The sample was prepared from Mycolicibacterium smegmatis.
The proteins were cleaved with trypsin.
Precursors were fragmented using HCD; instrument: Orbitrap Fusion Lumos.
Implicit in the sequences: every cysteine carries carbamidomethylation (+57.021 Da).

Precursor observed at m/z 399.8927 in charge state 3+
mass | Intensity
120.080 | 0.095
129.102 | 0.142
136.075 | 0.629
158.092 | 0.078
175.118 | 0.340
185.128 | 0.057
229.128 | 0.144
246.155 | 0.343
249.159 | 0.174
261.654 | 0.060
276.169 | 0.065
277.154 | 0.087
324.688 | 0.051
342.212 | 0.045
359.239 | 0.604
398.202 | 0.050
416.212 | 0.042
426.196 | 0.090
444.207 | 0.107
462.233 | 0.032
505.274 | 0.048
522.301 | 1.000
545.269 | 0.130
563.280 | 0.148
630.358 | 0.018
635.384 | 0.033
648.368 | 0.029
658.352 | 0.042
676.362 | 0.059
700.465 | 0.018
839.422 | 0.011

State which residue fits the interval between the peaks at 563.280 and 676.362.
The interval measures 113.082 and matches leucine or isoleucine (L/I), residue mass 113.084.

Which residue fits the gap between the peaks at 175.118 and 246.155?
Observed 71.037, residue mass 71.037, matched to alanine (A).

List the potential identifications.
1. FKGETIYLAR (98%)

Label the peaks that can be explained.
y1 (175.118); y2 (246.155); y3 (359.239); y4 (522.301); y4++ (261.654); y5 (635.384); b2 (276.169); b4 (462.233); b5 (563.280); b6 (676.362); b7 (839.422); y1-NH3 (158.092); y2-NH3 (229.128); y3-NH3 (342.212); y4-NH3 (505.274); b5-H2O (545.269); b6-H2O (658.352); a6 (648.368); LA internal (185.128); IY-CO internal (249.159); IY internal (277.154); KGET internal (416.212); imm(F) (120.080); imm(Y) (136.075)